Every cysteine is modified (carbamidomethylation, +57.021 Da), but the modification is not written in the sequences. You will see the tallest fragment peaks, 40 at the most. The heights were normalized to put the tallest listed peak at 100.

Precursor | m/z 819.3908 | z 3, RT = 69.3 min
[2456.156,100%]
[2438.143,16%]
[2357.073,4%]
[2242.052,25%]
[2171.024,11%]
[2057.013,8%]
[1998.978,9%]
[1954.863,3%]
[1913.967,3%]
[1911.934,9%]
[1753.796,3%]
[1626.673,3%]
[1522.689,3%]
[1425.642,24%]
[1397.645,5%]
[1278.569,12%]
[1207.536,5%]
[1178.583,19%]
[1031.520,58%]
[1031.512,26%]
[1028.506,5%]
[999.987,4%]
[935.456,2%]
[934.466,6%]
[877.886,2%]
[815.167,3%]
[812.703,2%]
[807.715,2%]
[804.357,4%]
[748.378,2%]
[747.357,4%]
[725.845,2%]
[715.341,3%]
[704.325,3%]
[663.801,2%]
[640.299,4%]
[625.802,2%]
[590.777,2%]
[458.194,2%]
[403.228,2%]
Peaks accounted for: 403.228 = y3, 458.194 = b5, 704.325 = b13-H2O++, 934.466 = y9, 999.987 = y18++, 1028.506 = y19++, 1031.512 = y10, 1178.583 = y11, 1207.536 = b11, 1278.569 = b12, 1397.645 = a13, 1425.642 = b13, 1522.689 = b14, 1753.796 = b17, 1911.934 = y17, 1954.863 = b19, 1998.978 = y18, 2171.024 = y20, 2242.052 = y21, 2357.073 = y22, 2456.156 = precursor
ID: VDADGSFDRPFAFPSGSNSVEVR (near certain)
Modified residues: none
Monoisotopic mass: 2455.1404 Da
Intensity explained: 69%
Bonds covered: 13 of 22
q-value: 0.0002
Measured neutral mass: 2455.151 Da
Stretches of unproven order: F7-F11, S15-S17, N18-S19, E21-R23

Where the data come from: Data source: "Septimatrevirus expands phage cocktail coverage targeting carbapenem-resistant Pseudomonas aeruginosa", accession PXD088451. Peptides were produced with trypsin as the protease. Analysis was carried out on timsTOF HT.